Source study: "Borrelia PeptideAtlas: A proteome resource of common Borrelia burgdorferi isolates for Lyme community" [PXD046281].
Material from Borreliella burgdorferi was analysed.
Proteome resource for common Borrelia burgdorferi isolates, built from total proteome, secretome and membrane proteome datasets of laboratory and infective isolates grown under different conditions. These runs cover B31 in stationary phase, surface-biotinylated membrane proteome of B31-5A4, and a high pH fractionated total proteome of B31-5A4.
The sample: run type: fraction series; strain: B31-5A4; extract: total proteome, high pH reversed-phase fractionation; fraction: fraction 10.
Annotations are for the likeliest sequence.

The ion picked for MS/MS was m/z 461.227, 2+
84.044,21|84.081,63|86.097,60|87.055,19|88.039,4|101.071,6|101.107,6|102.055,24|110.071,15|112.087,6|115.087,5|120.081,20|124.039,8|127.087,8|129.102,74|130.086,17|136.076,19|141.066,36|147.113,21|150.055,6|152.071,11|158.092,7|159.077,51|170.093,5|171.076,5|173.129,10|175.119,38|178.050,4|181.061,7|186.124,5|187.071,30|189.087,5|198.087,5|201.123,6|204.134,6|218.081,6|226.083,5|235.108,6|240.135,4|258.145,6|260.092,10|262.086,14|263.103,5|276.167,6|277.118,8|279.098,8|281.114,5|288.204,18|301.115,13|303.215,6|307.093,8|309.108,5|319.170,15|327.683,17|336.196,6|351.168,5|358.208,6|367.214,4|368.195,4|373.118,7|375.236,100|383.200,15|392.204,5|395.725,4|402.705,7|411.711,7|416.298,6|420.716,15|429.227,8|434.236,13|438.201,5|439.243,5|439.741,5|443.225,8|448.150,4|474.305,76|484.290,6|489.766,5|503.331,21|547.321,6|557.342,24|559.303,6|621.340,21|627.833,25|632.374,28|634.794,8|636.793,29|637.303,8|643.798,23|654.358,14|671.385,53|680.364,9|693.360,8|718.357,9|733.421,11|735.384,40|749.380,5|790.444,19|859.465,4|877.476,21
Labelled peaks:
175.12	y(1)
288.20	y(2)
375.24	y(3)
474.31	y(4)
621.34	y(5)
735.38	y(6)
368.20	y(6)++
187.07	b(2)
301.12	b(3)
448.15	b(4)
158.09	y(1)-NH3
358.21	y(3)-NH3
557.34	y(5)-CH4SO
671.39	y(6)-CH4SO
718.36	y(6)-NH3
336.20	y(6)-CH4SO++
159.08	a(2)
429.23	precursor-CH4SO++
84.04	E-H2O immonium
86.10	L/I immonium
87.06	N immonium
102.06	E immonium
112.09	R-NH3 immonium
Putative peptide: GENM(+15.99)VSIR
Probability correct: 0.99
Alternative assignments: none in contention
Modified residues: oxidation on M4 | Chemical formula: C36H64N12O14S | Calculated mass: 920.4386 Da | Matched intensity: 42% | Bond coverage: 6 of 7 | Measured neutral mass: 920.439 Da